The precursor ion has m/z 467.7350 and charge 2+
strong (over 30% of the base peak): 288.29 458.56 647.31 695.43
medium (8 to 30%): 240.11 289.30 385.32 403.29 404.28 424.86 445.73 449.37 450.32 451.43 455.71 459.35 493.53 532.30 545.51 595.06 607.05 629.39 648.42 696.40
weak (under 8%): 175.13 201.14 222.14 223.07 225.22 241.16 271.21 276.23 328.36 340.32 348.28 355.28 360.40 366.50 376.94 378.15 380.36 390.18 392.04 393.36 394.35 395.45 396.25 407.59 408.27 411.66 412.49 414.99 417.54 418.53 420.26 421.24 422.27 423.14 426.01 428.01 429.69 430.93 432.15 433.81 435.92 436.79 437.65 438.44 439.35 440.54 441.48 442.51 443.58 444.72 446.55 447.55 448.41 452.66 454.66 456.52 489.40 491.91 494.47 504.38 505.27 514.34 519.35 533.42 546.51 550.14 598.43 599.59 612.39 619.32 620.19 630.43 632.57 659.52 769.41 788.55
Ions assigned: 175.13 (y1 +R), 288.29 (y2 +L), 695.43 (y5 +YED), 240.11 (b2 +[-17.0265]-QK), 647.31 (b5 +YED), 271.21 (y2-NH3), 222.14 (b2-H2O), 629.39 (b5-H2O), 385.32 (b3-H2O or y3-H2O), 403.29 (y3 or b3), 532.30 (y4 or b4), 458.56 (prec-H2O^2), 630.43 (b5-H2O isotope), 648.42 (b5 isotope), 696.40 (y5 isotope)
Proposed sequence: [-17.0265]-QKYEDLR
Chance of being right: 99%
Mods: cyclisation to pyroglutamate on the N-terminus | Monoisotopic mass: 933.4556 Da | Error: -0.2 ppm | Bond coverage: 3 of 6 | Stretches of unproven order: Q1-K2, Y3-D5

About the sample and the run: The analysed material came from Clostridioides difficile 050-P50-2011. Experimental condition: material: cells (cytoplasmic proteome); genotype: wild type; treatment: high iron; dose: 15 µM iron; time: exponential growth phase; medium: Clostridium difficile minimal medium (CDMM). Proteolytic enzyme: trypsin. Precursors were fragmented using CID; instrument: LTQ Orbitrap Elite. Fragment tolerance: 0.5 m/z.